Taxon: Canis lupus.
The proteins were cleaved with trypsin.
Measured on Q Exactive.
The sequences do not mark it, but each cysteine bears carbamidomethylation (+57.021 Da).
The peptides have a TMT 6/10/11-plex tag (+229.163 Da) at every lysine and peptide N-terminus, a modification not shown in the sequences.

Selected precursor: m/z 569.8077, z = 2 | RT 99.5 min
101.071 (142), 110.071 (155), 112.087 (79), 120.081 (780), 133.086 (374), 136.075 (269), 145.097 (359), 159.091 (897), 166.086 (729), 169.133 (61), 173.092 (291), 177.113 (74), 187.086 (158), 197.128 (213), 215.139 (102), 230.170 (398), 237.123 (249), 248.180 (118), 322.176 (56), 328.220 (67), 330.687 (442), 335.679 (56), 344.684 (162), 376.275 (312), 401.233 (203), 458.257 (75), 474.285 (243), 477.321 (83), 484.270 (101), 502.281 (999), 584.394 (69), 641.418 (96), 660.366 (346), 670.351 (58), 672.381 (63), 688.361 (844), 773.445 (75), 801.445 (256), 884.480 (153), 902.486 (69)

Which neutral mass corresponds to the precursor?
1137.601 Da. Working: subtract the proton mass 1.00728 from the m/z, then multiply by 2.

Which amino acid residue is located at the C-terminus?
F = phenylalanine.

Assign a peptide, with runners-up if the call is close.
GNTWLTAF 0.99

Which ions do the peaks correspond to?
imm F at 120.081 | TA-CO internal at 145.097 | imm W at 159.091 | y1 at 166.086 | TA internal at 173.092 | LT-H2O internal at 197.128 | LT internal at 215.139 | intact tag at 230.170 | y2 at 237.123 | b2 at 401.233 | a3 at 474.285 | b3-H2O at 484.270 | b3 at 502.281 | a4 at 660.366 | b4-H2O at 670.351 | b4 at 688.361 | a5 at 773.445 | b5 at 801.445 | b6-H2O at 884.480 | b6 at 902.486

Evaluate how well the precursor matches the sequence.
The expected m/z is 569.8084, making the error -1.1 ppm.

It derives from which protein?
Alpha-2-macroglobulin (A2M, Q7SIH1, Bos taurus), residues 1074 to 1081; the same sequence is also encoded elsewhere (other genes: 14).